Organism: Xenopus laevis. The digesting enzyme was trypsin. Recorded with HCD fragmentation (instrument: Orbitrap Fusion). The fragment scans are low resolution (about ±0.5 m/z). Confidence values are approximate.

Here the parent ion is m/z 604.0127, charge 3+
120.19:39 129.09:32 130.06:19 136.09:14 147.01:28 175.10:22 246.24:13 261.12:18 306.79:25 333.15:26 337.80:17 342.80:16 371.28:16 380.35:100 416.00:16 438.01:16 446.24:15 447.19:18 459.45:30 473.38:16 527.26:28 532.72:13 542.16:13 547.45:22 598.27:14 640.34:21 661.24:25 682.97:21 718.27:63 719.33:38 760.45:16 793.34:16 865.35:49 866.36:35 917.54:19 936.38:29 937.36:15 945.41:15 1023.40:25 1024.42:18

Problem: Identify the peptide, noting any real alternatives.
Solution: RLKEIFSAFGNTLSVK, probability 99%

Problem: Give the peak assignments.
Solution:
120.19 → imm F
129.09 → a1 or y1-18
147.01 → y1
333.15 → y3
446.24 → y4
473.38 → b8^2
527.26 → b4
598.27 → precursor-18^3
640.34 → b5
661.24 → y6
682.97 → b12^2
718.27 → y7
719.33 → y7 M+1
865.35 → y8
866.36 → y8 M+1
936.38 → y9
937.36 → y9 M+1
945.41 → b8
1023.40 → y10
1024.42 → y10 M+1